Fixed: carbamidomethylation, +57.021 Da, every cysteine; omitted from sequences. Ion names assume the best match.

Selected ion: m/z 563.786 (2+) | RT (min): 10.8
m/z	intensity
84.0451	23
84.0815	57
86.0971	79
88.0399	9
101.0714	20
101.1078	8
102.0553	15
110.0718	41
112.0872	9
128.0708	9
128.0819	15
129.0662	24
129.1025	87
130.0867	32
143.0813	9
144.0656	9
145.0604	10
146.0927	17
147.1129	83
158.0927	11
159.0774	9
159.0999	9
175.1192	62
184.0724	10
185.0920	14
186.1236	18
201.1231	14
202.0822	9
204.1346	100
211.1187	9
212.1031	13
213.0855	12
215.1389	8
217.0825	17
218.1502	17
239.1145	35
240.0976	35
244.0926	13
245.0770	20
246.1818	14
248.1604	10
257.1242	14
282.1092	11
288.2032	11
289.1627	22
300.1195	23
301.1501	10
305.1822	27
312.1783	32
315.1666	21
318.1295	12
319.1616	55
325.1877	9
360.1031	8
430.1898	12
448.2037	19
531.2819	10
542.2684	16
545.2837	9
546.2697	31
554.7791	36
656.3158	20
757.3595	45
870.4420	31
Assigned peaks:
175.1192	y1 +R
312.1783	y2 +H
542.2684	y4 +TE
656.3158	y5 +N
757.3595	y6 +T
870.4420	y7 +I
257.1242	b2 +QQ
158.0927	y1-NH3
239.1145	b2-H2O
240.0976	b2-NH3
101.0714	a1
554.7791	prec-H2O++
84.0451	immonium E-H2O
86.0971	immonium L/I
102.0553	immonium E
110.0718	immonium H
112.0872	immonium R-NH3
Match: QQITNTEHR
Est. probability: 0.99
Formula: C45H75N17O17
Monoisotopic mass: 1125.5527 Da
Intensity explained: 35%
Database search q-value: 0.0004
Species: Caenorhabditis elegans
Residues whose order the peaks leave open: T6-E7

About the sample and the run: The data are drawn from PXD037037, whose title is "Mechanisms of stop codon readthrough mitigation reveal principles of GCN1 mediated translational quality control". Species listed for the study: Caenorhabditis elegans and Homo sapiens. Digestion enzyme: trypsin. MS2 spectra: HCD, acquired on Q Exactive HF.